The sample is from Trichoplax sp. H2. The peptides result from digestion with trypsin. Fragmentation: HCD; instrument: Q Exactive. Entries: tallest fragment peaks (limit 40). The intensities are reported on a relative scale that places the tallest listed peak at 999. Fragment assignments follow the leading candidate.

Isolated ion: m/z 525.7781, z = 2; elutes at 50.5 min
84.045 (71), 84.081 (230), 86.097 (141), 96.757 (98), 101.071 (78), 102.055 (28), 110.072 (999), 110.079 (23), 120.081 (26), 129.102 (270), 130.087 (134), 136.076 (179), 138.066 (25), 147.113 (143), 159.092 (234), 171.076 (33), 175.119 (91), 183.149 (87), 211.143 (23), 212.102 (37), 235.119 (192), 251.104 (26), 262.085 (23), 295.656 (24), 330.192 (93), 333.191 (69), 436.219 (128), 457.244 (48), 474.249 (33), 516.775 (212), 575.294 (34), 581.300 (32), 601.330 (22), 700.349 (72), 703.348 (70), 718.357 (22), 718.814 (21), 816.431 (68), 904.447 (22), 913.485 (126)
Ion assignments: 110.07 imm. H, 129.10 y1-H2O, 159.09 imm. W, 84.08 imm. K-NH3, 516.78 p-H2O++, 235.12 b2, 147.11 y1, 86.10 imm. L/I, 130.09 y1-NH3, 913.49 y7, 330.19 b3-H2O, 183.15 PL-CO internal, 101.07 imm. Q, 700.35 b6-H2O, 84.05 imm. Q-NH3, 703.35 y5, 333.19 y2, 816.43 y6, 457.24 y7++, 575.29 y4, 581.30 PLQNQ internal, 295.66 b5++, 211.14 PL internal, 718.36 b6, 904.45 b7
Sequence: HPLQNQWK
ID confidence: 99%
Modifications: none
Theoretical neutral mass: 1049.5407 Da
Precursor mass error: +0.9 ppm
Matched intensity: 81%
Neutral mass: 1049.542 Da
Stretches of unproven order: none